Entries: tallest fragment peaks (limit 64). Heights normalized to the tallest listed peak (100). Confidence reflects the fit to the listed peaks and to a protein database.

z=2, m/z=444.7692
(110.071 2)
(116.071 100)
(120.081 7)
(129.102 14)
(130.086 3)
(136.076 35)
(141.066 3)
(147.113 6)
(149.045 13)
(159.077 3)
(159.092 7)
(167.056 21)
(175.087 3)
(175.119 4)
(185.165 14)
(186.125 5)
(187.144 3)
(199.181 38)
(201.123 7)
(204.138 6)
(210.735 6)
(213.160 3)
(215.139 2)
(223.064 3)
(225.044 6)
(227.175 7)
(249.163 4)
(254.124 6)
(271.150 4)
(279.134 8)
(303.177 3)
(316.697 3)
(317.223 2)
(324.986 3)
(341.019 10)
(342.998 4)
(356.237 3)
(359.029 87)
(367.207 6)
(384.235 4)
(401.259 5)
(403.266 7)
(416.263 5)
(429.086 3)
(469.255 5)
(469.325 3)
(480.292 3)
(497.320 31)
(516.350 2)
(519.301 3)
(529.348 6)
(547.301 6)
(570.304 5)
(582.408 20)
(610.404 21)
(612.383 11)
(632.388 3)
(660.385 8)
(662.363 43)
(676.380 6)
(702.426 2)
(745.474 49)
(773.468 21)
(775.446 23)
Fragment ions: 116.071 y1 +P, 279.134 y2 +Y, 662.363 y5 +NRL, 775.446 y6 +L, 227.175 b2 +LL, 497.320 b4 +NR, 249.163 b4²⁺, 610.404 b5 +L, 773.468 b6 +Y, 480.292 b4-NH3, 199.181 a2, 469.325 a4, 582.408 a5, 745.474 a6, 271.150 internal NR, 384.235 internal LNR, 547.301 internal NRLY, 136.076 imm Y
Putative peptide: LLNRLYP
Conf.: very strong
Other candidates: none
Modified residues: none
Cleavages seen: 5 of 6
Organism: Bacillus subtilis
Stretches of unproven order: N3-R4

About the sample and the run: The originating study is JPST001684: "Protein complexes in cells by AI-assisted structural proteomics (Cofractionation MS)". Derived from Bacillus subtilis subsp. subtilis str. 168. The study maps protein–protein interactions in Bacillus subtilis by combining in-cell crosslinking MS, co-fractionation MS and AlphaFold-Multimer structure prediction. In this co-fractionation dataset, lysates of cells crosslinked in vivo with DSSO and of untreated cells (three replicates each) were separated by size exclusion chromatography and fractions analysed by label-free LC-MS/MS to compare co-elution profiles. The proteins underwent trypsin digestion. Instrument = Q Exactive.